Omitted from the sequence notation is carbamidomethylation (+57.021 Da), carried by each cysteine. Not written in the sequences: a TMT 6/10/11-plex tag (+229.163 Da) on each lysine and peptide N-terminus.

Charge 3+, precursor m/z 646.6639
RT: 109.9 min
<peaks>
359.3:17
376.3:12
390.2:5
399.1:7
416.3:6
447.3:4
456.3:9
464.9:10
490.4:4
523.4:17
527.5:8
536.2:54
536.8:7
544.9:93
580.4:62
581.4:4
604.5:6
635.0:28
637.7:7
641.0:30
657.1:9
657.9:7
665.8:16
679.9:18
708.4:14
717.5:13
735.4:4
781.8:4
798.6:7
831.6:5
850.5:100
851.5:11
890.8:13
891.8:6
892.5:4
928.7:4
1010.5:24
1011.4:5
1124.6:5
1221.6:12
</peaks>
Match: LFNMDCPNHGFK
Match probability: 0.99
Also possible: none in contention
Theoretical neutral mass: 1936.9694 Da | Precursor error: +0.3 ppm | Intensity explained: 72% | Backbone bonds with an ion: 11 of 11 | Neutral mass: 1936.970 Da | Stretches of unproven order: none
Peak labels:
376.3: y1
523.4: y2
580.4: y3
717.5: y4
831.6: y5
416.3: y5^2
928.7: y6
464.9: y6^2
544.9: y7^2
798.6: y11^2
490.4: b2
604.5: b3
735.4: b4
850.5: b5
1010.5: b6
1221.6: b8
679.9: b9^2
708.4: b10^2
781.8: b11^2
359.3: y1-NH3 or y4^2
641.0: precursor-H2O^3
581.4: y3 isotope
851.5: b5 isotope
1011.4: b6 isotope

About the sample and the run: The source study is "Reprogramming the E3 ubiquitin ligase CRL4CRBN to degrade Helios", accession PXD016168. Biological source: Homo sapiens. Protein digestion was performed with trypsin. Instrument: Orbitrap Fusion Lumos; fragmentation: CID. MS2 resolution: low (0.5 m/z tolerance).